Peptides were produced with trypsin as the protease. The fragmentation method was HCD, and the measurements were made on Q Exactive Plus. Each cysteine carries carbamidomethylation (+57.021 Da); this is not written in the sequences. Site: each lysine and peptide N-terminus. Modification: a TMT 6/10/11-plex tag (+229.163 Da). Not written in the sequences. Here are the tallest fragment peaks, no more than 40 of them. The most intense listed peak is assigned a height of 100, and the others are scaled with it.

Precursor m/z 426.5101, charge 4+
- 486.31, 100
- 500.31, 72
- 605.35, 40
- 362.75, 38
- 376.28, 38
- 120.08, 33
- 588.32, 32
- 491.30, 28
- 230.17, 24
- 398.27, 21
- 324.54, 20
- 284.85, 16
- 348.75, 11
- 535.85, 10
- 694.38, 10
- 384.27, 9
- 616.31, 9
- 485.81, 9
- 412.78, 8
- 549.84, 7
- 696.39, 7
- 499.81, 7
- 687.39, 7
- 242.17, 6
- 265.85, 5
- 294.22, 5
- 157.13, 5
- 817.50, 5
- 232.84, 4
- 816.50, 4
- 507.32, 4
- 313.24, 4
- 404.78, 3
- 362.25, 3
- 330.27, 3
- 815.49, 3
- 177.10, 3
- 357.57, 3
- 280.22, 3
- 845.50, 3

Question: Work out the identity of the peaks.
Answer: y1 at 376.28; y2 at 491.30; y3 at 605.35; b1^2+ at 294.22; b2^2+ at 362.75; b2^3+ at 242.17; b3^2+ at 398.27; b3^3+ at 265.85; b4^3+ at 284.85; b5^2+ at 500.31; b6^2+ at 549.84; y3-NH3 at 588.32; y4-NH3 at 687.39; F immonium at 120.08; tag ion at 230.17

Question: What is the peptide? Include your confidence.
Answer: KHAGFVNDK
Probability correct: 0.99
Alternatives: none found

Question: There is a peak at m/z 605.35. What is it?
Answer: The peak at m/z 605.35 is assigned to y3, which represents the last 3 residues (NDK), charge 1+.